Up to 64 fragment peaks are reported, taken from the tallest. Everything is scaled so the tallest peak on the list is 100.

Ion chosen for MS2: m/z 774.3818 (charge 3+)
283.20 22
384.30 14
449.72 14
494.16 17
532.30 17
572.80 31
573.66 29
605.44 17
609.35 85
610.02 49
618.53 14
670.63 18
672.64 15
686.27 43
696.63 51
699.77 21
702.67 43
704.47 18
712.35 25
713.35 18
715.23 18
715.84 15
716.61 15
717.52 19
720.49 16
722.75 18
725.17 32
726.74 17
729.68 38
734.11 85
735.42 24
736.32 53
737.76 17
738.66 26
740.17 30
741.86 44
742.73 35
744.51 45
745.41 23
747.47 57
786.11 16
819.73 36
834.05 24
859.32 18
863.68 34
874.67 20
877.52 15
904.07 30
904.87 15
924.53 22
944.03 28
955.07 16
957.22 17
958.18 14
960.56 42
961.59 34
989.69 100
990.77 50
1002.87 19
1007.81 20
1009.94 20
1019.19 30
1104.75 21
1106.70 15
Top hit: DTKGIGRGFGLDGSPEM[Oxidation]VQNAR
Estimated probability: 0.90
Alternative assignments: n/a
Modified residues: oxidation on M17 | Monoisotopic mass: 2320.1230 Da | Bond coverage: 7 of 21 | Measured neutral mass: 2320.124 Da
Ions assigned:
283.20 22 unknown
384.30 14 b4-18
449.72 14 unknown
494.16 17 unknown
532.30 17 unknown
572.80 31 unknown
573.66 29 unknown
605.44 17 unknown
609.35 85 b12^2
610.02 49 unknown
618.53 14 unknown
670.63 18 unknown
672.64 15 b14-18^2
686.27 43 unknown
696.63 51 unknown
699.77 21 unknown
702.67 43 y20^3
704.47 18 unknown
712.35 25 unknown
713.35 18 unknown
715.23 18 unknown
715.84 15 unknown
716.61 15 unknown
717.52 19 y6-17
720.49 16 unknown
722.75 18 unknown
725.17 32 unknown
726.74 17 unknown
729.68 38 unknown
734.11 85 unknown
735.42 24 unknown
736.32 53 y21^3
737.76 17 unknown
738.66 26 unknown
740.17 30 unknown
741.86 44 unknown
742.73 35 unknown
744.51 45 unknown
745.41 23 unknown
747.47 57 unknown
786.11 16 unknown
819.73 36 unknown
834.05 24 unknown
859.32 18 unknown
863.68 34 y7
874.67 20 unknown
877.52 15 unknown
904.07 30 y17^2
904.87 15 unknown
924.53 22 unknown
944.03 28 unknown
955.07 16 unknown
957.22 17 unknown
958.18 14 unknown
960.56 42 y8
961.59 34 unknown
989.69 100 b10
990.77 50 b10 M+1
1002.87 19 unknown
1007.81 20 unknown
1009.94 20 unknown
1019.19 30 unknown
1104.75 21 y10
1106.70 15 unknown

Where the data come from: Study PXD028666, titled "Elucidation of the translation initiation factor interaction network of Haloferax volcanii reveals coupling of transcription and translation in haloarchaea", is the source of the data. The sample originates from Haloferax volcanii. Recorded for this sample: material: cytoplasmic extract, nickel affinity eluate; extract: His6-tag co-affinity isolation, tryptic digest. The digestion used trypsin. The mass spectrometer used was LTQ Orbitrap Velos, with CID as the fragmentation method. Fragments were measured at unit resolution, so match them within 0.5 m/z.